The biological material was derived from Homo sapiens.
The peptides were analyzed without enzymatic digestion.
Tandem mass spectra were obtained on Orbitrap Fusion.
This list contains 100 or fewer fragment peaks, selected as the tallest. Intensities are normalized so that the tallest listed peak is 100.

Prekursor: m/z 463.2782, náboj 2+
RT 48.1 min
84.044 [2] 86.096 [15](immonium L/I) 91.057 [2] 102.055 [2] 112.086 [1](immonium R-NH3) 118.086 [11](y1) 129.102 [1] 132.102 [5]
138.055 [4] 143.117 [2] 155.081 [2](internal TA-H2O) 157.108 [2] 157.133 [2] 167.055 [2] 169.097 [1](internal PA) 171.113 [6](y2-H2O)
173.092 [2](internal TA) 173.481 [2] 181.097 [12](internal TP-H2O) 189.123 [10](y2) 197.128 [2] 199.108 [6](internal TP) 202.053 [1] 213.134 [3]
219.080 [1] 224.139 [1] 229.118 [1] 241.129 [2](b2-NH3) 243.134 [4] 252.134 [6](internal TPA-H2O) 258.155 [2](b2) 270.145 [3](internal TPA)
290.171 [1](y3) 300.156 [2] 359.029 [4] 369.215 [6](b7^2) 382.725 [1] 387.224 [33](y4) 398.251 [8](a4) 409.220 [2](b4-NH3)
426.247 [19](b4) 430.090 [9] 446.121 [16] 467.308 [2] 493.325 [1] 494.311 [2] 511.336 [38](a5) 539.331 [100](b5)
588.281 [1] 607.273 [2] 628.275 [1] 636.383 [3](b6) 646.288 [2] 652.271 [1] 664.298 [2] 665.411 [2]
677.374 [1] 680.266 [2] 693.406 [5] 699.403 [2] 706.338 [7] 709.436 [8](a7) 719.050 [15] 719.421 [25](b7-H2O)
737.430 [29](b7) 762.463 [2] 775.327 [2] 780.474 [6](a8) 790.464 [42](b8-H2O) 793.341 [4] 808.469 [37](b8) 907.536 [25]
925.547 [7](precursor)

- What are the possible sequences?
  #1 RTPAIPTAV (0.99)

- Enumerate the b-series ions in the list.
  b2, b4, b5, b6, b7 and b8.

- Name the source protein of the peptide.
  Serine/arginine repetitive matrix protein 2 (SRRM2, Q9UQ35), residues 2246 to 2254.

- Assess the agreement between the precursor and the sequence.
  The calculated value is m/z 463.2769, and the resulting error is +2.8 ppm.